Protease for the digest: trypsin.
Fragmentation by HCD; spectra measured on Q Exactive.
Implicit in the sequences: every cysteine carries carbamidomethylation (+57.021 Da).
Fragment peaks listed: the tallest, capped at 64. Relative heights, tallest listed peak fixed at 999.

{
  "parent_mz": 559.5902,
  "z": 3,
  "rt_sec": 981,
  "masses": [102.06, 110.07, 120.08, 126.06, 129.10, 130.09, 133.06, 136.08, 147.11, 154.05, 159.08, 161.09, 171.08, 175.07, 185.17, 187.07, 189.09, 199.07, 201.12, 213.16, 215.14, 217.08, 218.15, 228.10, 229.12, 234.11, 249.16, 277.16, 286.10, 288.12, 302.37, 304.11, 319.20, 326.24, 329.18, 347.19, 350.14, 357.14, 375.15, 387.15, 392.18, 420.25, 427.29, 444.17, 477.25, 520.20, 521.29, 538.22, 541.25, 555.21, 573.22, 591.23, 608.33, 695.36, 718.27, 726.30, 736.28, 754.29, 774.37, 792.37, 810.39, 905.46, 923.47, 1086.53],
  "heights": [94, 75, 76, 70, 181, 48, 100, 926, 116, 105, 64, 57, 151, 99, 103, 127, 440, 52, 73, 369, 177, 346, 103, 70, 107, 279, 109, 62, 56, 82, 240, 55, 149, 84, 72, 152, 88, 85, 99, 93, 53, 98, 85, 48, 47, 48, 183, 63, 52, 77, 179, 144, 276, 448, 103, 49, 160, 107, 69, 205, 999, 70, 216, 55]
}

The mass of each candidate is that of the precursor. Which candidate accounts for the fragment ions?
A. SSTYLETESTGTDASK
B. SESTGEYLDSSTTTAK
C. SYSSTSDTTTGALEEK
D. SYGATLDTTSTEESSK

B, sequence SESTGEYLDSSTTTAK.

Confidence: confident, 99%
Peaks accounted for:
ion	m/z
Imm-E	102.06
y1-H2O	129.10
y1-NH3	130.09
Imm-Y	136.08
y1	147.11
int. TG	159.08
int. SS	175.07
int. GE	187.07
a2	189.09
b2-H2O	199.07
y2-NH3	201.12
b2	217.08
y2	218.15
int. LD	229.12
int. YL-CO	249.16
int. YL	277.16
b3-H2O	286.10
int. TGE	288.12
b3	304.11
y3	319.20
int. GEY	350.14
int. ESTG	375.15
b4-H2O	387.15
int. YLD	392.18
y4	420.25
b5-H2O	444.17
y5	521.29
b6-H2O	573.22
b6	591.23
y6	608.33
y7	695.36
a7	726.30
b7-H2O	736.28
b7	754.29
y8-H2O	792.37
y8	810.39
y9-H2O	905.46
y9	923.47
y10	1086.53